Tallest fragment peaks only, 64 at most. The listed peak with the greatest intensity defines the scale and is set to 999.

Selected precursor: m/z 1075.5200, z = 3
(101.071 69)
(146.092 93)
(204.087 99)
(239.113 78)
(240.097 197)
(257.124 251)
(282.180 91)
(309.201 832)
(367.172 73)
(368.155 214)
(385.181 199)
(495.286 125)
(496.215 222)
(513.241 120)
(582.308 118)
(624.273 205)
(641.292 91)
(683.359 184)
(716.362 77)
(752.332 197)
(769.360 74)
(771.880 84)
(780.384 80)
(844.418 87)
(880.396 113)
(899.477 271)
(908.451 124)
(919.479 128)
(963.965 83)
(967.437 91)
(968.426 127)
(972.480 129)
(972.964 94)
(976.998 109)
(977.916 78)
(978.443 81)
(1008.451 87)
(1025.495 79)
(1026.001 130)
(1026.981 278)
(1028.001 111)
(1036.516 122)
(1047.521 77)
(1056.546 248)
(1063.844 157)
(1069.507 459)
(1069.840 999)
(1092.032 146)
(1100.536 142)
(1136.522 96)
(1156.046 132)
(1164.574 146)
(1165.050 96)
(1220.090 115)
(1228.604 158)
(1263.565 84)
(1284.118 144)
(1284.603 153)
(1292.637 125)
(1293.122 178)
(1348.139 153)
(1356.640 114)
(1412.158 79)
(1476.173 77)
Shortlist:
* QQQQQQQQQQQQQQQQQQQKQQM[Oxidation]LK | 99%
Modified residues: oxidation on M23
Molecular formula: C128H214N48O48S
Cleavages seen: 12 of 24
Observed mass: 3223.538 Da
Order not shown by the fragments: Q15-K25
Interpreted peaks:
101.071  a1
239.113  b2-H2O
240.097  b2-NH3
257.124  b2
367.172  b3-H2O
368.155  b3-NH3
385.181  b3
496.215  b4-NH3
513.241  b4
624.273  b5-NH3
641.292  b5
716.362  y11 2+
752.332  b6-NH3
769.360  b6
771.880  y12-NH3 2+
844.418  y13 2+
880.396  b7-NH3
908.451  y14 2+
963.965  y15-NH3 2+
972.480  y15 2+
1008.451  b8-NH3
1025.495  b8
1028.001  y16-NH3 2+
1036.516  y16 2+
1069.507  parent-H2O 3+
1069.840  parent-NH3 3+
1092.032  y17-NH3 2+
1100.536  y17 2+
1136.522  b9-NH3
1156.046  y18-NH3 2+
1164.574  y18 2+
1220.090  y19-NH3 2+
1228.604  y19 2+
1263.565  b10-H2O
1284.118  y20-NH3 2+
1292.637  y20 2+
1348.139  y21-NH3 2+
1356.640  y21 2+
1412.158  y22-NH3 2+

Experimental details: The sample was prepared from Homo sapiens. Fragmentation by HCD.